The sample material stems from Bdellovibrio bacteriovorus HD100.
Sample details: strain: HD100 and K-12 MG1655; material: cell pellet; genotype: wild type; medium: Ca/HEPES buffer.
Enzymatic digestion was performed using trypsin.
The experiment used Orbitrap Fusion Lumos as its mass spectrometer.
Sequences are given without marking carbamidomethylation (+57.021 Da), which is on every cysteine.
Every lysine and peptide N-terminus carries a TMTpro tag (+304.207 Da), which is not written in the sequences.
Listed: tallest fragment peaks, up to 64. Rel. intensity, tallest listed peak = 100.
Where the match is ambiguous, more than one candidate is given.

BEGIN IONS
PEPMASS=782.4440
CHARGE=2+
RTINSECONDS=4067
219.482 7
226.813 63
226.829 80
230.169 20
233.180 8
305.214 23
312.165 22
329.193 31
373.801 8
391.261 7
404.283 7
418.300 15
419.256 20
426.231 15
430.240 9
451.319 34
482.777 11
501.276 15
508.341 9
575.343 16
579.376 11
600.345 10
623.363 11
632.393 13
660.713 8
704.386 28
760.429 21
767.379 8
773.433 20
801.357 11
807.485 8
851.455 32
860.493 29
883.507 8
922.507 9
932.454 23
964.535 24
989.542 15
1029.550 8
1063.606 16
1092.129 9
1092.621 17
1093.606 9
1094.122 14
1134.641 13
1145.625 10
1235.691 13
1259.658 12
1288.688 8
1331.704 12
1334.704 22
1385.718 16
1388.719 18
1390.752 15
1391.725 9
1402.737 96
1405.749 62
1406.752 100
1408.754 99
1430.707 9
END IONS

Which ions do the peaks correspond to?
329.193 [y3 +PGR] | 430.240 [y4 +T] | 501.276 [y5 +A] | 600.345 [y6 +V] | 860.493 [y8 +FI] | 989.542 [y9 +E] | 1145.625 [y11 +GV] | 419.256 [b1 +N] | 575.343 [b3 +GV] | 704.386 [b4 +E] | 851.455 [b5 +F] | 964.535 [b6 +I] | 1063.606 [b7 +V] | 1134.641 [b8 +A] | 1235.691 [b9 +T] | 312.165 [y3-NH3] | 391.261 [a1] | 773.433 [prec-H2O²⁺] | 305.214 [intact tag]

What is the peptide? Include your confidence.
NGVEFIVATPGR
Reliability: very high